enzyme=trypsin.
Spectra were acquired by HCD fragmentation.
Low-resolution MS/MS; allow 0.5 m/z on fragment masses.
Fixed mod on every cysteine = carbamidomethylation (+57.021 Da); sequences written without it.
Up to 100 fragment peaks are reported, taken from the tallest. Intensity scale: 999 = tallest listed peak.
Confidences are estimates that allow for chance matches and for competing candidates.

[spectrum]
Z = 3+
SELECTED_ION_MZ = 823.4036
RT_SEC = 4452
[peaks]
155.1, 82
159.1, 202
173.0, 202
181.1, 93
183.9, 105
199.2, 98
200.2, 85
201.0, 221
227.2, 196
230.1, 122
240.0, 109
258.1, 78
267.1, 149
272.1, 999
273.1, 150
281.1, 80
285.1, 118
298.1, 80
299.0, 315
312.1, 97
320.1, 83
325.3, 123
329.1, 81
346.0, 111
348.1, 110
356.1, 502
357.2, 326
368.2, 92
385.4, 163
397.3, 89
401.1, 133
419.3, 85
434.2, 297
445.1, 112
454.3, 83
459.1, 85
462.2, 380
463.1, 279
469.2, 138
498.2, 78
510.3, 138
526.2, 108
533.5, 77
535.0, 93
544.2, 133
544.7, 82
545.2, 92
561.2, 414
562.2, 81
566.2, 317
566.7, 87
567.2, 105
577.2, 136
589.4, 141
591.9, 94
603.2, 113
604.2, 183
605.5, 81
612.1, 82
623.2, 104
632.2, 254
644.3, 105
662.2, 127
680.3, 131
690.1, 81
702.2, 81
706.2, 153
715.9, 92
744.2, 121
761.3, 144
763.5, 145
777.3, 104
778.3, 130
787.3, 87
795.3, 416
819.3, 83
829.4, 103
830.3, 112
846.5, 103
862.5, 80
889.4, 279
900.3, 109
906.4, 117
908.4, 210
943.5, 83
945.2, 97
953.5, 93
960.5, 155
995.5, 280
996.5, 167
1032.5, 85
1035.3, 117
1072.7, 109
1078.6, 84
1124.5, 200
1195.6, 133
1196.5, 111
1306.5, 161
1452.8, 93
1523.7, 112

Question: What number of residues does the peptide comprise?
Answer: 23 residues.

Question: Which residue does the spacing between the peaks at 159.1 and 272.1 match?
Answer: The observed gap, 113.0, agrees with the residue mass of leucine or isoleucine (L/I), 113.1.

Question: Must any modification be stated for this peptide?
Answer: No modification to report.

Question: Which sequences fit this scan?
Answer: TGLIPSNYVAEQAESIDNPLHEA - 99%

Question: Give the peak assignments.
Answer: 272.1 is b3 | 356.1 is y3 | 795.3 is y7 | 566.2 is y5 | 995.5 is y9 | 201.0 is y2-H2O | 908.4 is y8 | 159.1 is b2 | 1124.5 is y10 | 996.5 is y9 M+1 | 385.4 is b4 | 469.2 is y4 | 1195.6 is y11 | 680.3 is y6 | 778.3 is y7-NH3 | 662.2 is y12++ or y6-H2O | 1523.7 is y14 | 1196.5 is y11 M+1 | 777.3 is y7-H2O | 829.4 is b8-NH3 | 846.5 is b8 | 1452.8 is y13 | 454.3 is a5 | 498.2 is y9++

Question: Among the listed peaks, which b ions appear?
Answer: b2, b3, b4 and b8.